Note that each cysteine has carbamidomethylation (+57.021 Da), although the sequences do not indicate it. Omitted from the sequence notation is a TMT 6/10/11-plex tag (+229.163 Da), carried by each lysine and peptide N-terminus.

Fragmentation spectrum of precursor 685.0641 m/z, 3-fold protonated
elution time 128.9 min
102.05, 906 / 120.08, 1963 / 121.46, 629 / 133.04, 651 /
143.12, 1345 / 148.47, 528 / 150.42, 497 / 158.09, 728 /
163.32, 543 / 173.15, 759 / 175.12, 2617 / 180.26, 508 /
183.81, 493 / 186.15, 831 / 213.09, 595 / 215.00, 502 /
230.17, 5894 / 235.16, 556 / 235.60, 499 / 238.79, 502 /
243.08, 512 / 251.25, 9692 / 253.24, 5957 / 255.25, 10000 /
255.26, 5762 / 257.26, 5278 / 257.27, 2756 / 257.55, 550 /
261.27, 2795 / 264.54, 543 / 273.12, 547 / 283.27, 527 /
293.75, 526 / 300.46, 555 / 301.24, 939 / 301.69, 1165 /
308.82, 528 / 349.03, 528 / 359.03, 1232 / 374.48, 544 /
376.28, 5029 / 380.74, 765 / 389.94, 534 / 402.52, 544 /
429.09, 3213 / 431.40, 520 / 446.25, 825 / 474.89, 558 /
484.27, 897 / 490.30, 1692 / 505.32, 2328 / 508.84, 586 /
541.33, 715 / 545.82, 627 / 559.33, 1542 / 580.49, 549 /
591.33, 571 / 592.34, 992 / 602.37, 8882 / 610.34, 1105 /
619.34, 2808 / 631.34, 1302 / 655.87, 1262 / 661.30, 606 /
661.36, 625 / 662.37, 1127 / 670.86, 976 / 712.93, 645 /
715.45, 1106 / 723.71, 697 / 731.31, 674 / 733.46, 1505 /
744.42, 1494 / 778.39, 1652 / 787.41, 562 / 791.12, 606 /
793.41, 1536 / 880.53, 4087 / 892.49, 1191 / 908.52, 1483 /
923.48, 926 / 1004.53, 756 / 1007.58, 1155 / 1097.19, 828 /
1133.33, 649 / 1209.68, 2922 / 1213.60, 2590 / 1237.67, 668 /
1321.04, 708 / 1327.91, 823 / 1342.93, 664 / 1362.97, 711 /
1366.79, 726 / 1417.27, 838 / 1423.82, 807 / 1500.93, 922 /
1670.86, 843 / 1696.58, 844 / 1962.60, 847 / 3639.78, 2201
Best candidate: DRFIFVTETLPEK
Probability correct: 99%
PTMs: only the fixed ones
Chemical formula: C90[13C]8H155N19[15N]2O26
Intensity explained: 28%
Bonds covered: 7 of 12
Residues whose order the peaks leave open: D1-F5, T7-E8
Interpreted peaks: imm E = 102.05, imm F = 120.08, cleaved tag = 230.17, y3^2 = 301.69, y1 = 376.28, b5-17^2 = 446.25, b2-17 = 484.27, y2 = 505.32, b7-18^2 = 545.82, y3 = 602.37, b8-18^2 = 610.34, b8^2 = 619.34, b3-17 = 631.34, y4 = 715.45, b4-17 = 744.42, a5 = 880.53, b5 = 908.52, b6 = 1007.58

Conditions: Sample origin: Cyprinodon variegatus. Experimental condition: run type: fraction series; material: liver; sex: male; TMT mix: 5 ethinyl estradiol 100 ng/L pools and 5 solvent control (DMSO) pools; time: 7 days exposure. The peptides result from digestion with trypsin. The instrument in this experiment was LTQ Orbitrap Elite.